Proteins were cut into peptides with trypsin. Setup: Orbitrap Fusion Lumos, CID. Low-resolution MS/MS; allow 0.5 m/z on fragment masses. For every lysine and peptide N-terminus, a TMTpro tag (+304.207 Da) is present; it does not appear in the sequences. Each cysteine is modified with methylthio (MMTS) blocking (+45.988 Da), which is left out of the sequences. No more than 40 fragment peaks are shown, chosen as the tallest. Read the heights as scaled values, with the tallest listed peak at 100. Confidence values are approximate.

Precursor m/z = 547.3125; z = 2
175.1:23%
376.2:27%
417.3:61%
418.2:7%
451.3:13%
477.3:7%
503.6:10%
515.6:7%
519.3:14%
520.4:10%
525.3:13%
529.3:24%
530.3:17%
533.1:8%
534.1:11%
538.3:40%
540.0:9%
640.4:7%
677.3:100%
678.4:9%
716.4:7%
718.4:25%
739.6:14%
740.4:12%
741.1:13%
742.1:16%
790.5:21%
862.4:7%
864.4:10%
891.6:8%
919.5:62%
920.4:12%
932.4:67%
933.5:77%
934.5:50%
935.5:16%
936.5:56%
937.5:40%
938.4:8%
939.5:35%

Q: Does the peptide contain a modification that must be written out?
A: No.

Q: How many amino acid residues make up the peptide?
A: Its length is 7 residues.

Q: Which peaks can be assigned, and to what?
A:
- b_4, 677.3
- b_6, 919.5
- y_3, 417.3
- precursor-H2O^2+, 538.3
- b_1, 376.2
- y_6, 718.4
- y_4-NH3, 529.3
- y_1, 175.1
- b_5, 790.5
- b_6 13C, 920.4
- b_4 13C, 678.4
- a_6, 891.6
- b_2, 477.3
- y_3 13C, 418.2

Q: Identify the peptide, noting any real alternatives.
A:
- ATAELER | 90%

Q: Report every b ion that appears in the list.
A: b1, b2, b4, b5 and b6.

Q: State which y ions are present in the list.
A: y1, y3 and y6.